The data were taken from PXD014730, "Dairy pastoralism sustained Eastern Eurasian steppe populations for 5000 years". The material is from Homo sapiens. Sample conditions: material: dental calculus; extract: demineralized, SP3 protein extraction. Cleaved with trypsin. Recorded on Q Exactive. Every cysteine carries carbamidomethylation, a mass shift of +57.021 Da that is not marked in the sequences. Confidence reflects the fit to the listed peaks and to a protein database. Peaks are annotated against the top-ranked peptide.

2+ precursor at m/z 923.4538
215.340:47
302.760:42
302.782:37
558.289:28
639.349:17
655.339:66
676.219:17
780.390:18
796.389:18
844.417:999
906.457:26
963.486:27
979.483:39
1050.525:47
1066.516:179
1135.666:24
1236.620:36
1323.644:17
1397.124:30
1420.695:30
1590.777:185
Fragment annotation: {"558.289": "y6+", "655.339": "y7+ +P", "979.483": "y11+", "1066.516": "y12+ +S", "1236.620": "y14+ +GI", "1323.644": "y15+ +S", "1420.695": "y16+ +P", "1590.777": "y18+ +P(ox)G", "844.417": "y19++ +P", "780.390": "b9+"}
Putative peptide: TGPP(ox)GPSGISGPP(ox)GPP(ox)GP(ox)AGK (confidence 0.35)
Measured neutral mass: 1844.893 Da